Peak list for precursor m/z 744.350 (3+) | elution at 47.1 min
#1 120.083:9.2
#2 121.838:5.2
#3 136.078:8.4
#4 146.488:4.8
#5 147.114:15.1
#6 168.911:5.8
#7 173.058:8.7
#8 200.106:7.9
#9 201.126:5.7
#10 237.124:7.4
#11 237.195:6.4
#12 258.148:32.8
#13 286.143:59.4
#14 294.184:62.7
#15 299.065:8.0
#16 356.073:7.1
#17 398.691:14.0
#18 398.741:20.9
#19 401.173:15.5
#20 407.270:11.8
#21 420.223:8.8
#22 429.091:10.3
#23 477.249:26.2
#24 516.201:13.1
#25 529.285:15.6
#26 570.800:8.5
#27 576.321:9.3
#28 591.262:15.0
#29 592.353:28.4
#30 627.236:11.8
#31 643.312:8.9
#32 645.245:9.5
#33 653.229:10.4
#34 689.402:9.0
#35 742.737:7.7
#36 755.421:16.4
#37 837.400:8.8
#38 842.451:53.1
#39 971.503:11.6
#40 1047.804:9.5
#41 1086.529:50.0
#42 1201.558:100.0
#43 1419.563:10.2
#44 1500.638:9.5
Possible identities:
1. VNFPMRDGIDDESYGQIFK	90%
Mods: none | Intensity explained: 61% | Order not fixed by the main ion series: V1-I9, G15-Q16
Fragment ions: imm(F) (120.083) | imm(Y) (136.078) | y1 (147.114) | internal DG (173.058) | internal DGI (286.143) | y2 (294.184) | internal DGID (401.173) | y3 (407.270) | y8-H2O^2 (477.249) | y5 (592.353) | y6 (755.421) | y7 (842.451) | y8 (971.503) | y9 (1086.529) | y10 (1201.558)

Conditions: Organism: Homo sapiens. Fragment ions were generated by HCD.